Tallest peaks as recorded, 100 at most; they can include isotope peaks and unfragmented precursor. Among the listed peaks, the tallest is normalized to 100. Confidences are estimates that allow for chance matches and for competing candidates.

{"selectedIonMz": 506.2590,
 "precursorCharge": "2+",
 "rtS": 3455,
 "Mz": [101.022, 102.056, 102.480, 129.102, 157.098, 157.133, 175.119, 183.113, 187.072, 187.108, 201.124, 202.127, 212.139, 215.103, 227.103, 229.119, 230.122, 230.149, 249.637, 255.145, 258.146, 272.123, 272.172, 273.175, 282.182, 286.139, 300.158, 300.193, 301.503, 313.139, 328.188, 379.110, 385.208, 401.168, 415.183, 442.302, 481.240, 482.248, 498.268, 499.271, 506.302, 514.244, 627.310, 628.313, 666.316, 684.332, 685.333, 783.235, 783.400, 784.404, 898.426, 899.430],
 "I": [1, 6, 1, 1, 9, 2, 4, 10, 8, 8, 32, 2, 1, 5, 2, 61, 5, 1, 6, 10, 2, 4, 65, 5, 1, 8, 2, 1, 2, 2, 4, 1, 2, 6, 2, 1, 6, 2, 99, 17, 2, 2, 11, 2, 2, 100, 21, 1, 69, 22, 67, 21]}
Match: IDVGEPEPR
Probability: 99%
Close rivals: none in contention
Modifications: none; Precursor error: +0.2 ppm; Bond coverage: 7 of 8; Measured neutral mass: 1010.503 Da; Residues the ladder does not order: P6-E7
Interpreted peaks:
immonium E 102.056
internal VG-CO 129.102
internal VG 157.098
y1+ 175.119
internal GE 187.072
internal DV-CO 187.108
a2+ 201.124
a2+ 13C 202.127
internal DV 215.103
internal EP 227.103
b2+ 229.119
b2+ 13C 230.122
y4++ 249.637
y2-NH3+ 255.145
internal DVG 272.123
y2+ 272.172
y2+ 13C 273.175
internal VGE 286.139
a3+ 300.193
b3+ 328.188
b4+ 385.208
internal DVGE 401.168
y4-NH3+ 481.240
y4+ 498.268
y4+ 13C 499.271
y5+ 627.310
y5+ 13C 628.313
y6-H2O+ 666.316
y6+ 684.332
y6+ 13C 685.333
y7+ 783.400
y7+ 13C 784.404
y8+ 898.426
y8+ 13C 899.430

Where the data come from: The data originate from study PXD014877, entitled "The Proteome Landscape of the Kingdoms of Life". The peptides come from proteins digested with trypsin. Spectra were recorded on Q Exactive using HCD fragmentation.